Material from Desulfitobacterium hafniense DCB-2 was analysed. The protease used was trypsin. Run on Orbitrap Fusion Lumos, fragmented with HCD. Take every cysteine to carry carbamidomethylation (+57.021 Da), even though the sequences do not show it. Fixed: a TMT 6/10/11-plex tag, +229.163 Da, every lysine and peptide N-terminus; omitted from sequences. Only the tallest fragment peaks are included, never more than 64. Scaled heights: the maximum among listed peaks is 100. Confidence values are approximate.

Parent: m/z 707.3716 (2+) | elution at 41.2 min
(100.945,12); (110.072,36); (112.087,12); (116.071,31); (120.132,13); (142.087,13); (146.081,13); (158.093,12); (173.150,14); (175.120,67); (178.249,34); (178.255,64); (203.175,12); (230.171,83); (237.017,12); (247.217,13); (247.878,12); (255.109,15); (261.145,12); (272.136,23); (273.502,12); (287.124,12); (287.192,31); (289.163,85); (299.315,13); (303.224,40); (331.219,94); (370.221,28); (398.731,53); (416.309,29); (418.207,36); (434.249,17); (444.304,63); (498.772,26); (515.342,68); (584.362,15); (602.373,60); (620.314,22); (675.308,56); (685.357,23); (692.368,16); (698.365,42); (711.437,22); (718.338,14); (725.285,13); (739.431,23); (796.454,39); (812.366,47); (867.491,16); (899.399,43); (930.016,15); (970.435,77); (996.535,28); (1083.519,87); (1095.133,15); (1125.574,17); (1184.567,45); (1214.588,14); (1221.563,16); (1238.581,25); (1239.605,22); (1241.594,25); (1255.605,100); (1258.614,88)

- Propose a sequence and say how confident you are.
  TIASHGAEENR
Match confidence: secure
Alternative assignments: none

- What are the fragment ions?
  b1 = 331.219, y10 = 1083.519, y2 = 289.163, cleaved tag = 230.171, y9 = 970.435, b3 = 515.342, y1 = 175.120, b2 = 444.304, b4 = 602.373, y6 = 675.308, b6^2 = 398.731, y7 = 812.366, y8 = 899.399, prec-H2O^2 = 698.365, a1 = 303.224, b6 = 796.454, immonium H = 110.072, y3 = 418.207, a2 = 416.309, b5^2 = 370.221, b8 = 996.535, b8^2 = 498.772, b5 = 739.431, y2-NH3 = 272.136, a5 = 711.437, b10^2 = 620.314, b9 = 1125.574, b7^2 = 434.249, b7 = 867.491, b4-H2O = 584.362, immonium R-NH3 = 112.087, y1-NH3 = 158.093